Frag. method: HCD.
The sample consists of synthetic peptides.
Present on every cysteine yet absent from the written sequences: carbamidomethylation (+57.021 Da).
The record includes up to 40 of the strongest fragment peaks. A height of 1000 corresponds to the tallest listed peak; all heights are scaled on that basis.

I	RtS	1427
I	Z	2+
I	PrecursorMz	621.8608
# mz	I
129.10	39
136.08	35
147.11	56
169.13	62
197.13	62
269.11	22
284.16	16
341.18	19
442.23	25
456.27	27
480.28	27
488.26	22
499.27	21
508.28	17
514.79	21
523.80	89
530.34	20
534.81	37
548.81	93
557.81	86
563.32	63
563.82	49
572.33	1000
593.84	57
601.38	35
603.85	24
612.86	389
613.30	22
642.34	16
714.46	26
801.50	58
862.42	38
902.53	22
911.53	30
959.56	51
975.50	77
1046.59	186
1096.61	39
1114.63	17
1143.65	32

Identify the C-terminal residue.
Lysine (K)

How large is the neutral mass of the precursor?
Evaluating 2 × (m/z − 1.00728) gives 1241.707 Da.

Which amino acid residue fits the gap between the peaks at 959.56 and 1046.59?
The distance between the peaks is 87.03, which fits the residue mass of serine (S), 87.03.

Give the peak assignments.
147.11 = y1 +K, 530.34 = y4 +RNL, 601.38 = y5 +A, 714.46 = y6 +L, 801.50 = y7 +S, 902.53 = y8 +T, 959.56 = y9 +G, 480.28 = y9²⁺, 1046.59 = y10 +S, 523.80 = y10²⁺, 1143.65 = y11 +P, 572.33 = y11²⁺, 197.13 = b2 +VP, 284.16 = b3 +S, 341.18 = b4 +G, 442.23 = b5 +T, 642.34 = b7 +SL, 1096.61 = b11, 548.81 = b11²⁺, 129.10 = y1-H2O, 514.79 = y10-H2O²⁺, 563.32 = y11-H2O²⁺, 563.82 = y11-NH3²⁺, 169.13 = a2, 612.86 = p-H2O²⁺

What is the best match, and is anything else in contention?
VPSGTSLARNLK
Estimated confidence: 99%